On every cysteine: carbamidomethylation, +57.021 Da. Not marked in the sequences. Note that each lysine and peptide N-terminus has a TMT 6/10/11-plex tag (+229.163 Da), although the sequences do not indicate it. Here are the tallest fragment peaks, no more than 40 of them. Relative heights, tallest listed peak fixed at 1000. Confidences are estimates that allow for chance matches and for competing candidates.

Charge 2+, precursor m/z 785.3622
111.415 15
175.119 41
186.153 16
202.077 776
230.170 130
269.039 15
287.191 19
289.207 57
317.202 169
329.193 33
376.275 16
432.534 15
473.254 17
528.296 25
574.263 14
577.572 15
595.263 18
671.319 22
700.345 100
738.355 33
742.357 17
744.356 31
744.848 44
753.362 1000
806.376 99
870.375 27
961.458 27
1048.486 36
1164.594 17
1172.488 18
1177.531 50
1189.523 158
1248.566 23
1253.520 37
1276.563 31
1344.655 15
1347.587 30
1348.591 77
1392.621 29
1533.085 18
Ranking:
1. SPNGDFNSEAM[Oxidation]R	0.99
Modified residues: oxidation on M11 | Precursor error: +0.4 ppm | Share of listed intensity explained: 60% | Bond coverage: 8 of 11 | Neutral mass: 1568.710 Da
Interpreted peaks: {"175.12": "y1 +R", "870.38": "y7", "1253.52": "y11", "317.20": "b1 +S", "528.30": "b3 +PN", "700.35": "b5 +GD", "961.46": "b7 +FN", "1048.49": "b8 +S", "1177.53": "b9 +E", "1248.57": "b10 +A", "329.19": "y3-CH4SO", "806.38": "y7-CH4SO", "1189.52": "y11-CH4SO", "289.21": "a1", "753.36": "parent-CH4SO²⁺", "230.17": "cleaved tag"}

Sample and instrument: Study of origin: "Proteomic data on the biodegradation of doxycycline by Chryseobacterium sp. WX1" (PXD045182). Biological source: Chryseobacterium sp. P567. Conditions of this sample: strain: WX1; material: cells; time: 24 h; medium: doxycycline degradation medium. Protein digestion was performed with trypsin. Which instrument and fragmentation? Orbitrap Exploris 480 and HCD.